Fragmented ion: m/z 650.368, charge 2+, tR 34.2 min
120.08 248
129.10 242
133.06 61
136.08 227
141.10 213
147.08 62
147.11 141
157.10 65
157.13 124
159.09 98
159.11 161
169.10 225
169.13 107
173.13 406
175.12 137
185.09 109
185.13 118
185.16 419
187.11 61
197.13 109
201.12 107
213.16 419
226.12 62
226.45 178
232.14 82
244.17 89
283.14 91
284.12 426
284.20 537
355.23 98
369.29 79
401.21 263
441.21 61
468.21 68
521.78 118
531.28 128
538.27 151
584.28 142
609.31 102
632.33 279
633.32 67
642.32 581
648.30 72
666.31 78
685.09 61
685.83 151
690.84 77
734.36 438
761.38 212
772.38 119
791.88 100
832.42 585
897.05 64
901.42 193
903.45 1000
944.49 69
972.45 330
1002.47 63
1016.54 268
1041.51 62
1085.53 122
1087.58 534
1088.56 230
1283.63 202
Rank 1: VLAIAAETGIEGR
Estimated probability: 99%
Mods: none | Molecular formula: C56H98N16O19 | Observed mass: 1298.721 Da
Assignments: 175.12 = y1, 232.14 = y2, 632.33 = y6, 761.38 = y7, 832.42 = y8, 903.45 = y9, 1016.54 = y10, 1087.58 = y11, 213.16 = b2, 284.20 = b3, 185.16 = a2
Another precursor seems to contribute: SLPADPSPTLAEYAHPER (3+), giving 201.12 = b2, 401.21 = y3, 538.27 = y4, 609.31 = y5, 772.38 = y6, 901.42 = y7, 972.45 = y8

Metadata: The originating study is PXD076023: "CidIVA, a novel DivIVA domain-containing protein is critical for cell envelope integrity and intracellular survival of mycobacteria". Experimental condition: organism: Mycobacterium smegmatis; material: cell lysate immunoprecipitate; treatment: anti-FLAG pull-down; time: 12 h growth. The peptides come from proteins digested with trypsin. The instrument in this experiment was orbitrap; ions were fragmented by HCD.